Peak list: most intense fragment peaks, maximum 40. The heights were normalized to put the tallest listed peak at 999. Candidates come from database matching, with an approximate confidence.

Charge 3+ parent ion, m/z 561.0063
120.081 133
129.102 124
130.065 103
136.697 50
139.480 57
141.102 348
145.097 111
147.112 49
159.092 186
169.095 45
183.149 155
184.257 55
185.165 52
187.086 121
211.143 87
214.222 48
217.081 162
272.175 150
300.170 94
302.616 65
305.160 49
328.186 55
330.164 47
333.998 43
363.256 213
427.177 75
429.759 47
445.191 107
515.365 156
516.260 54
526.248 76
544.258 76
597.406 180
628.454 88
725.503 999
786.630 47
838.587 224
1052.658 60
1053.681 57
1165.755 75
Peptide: LWSELDVIPIVLRK
Estimated confidence: 0.99
Modified residues: none
Molecular formula: C80H133N19O20
Mass error: -0.2 ppm
Intensity explained: 60%
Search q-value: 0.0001
Source protein: Uncharacterized protein (ASPBRDRAFT_129606, A0A1L9UDM2)
Order taken from the database: L1-W2, S3-E4, L5-V7, V11-R13
Marked peaks:
y(1)-H2O+: 129.102
y(1)+: 147.112
Imm-W: 159.092
internal IP-CO: 183.149
internal IP: 211.143
internal SE: 217.081
a(2)+: 272.175
b(2)+: 300.170
internal LDV: 328.186
internal SEL: 330.164
y(6)++: 363.256
internal SELD: 445.191
y(4)+: 515.365
y(5)+: 628.454
y(6)+: 725.503
y(7)+: 838.587
y(10)+: 1165.755

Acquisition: The analysed material came from Aspergillus brasiliensis CBS 101740. The sample: strain: CBS 101740; material: conidia; treatment: untreated control; dose: 0 J/cm2. The peptides come from proteins digested with trypsin. Instrument used: Q Exactive HF.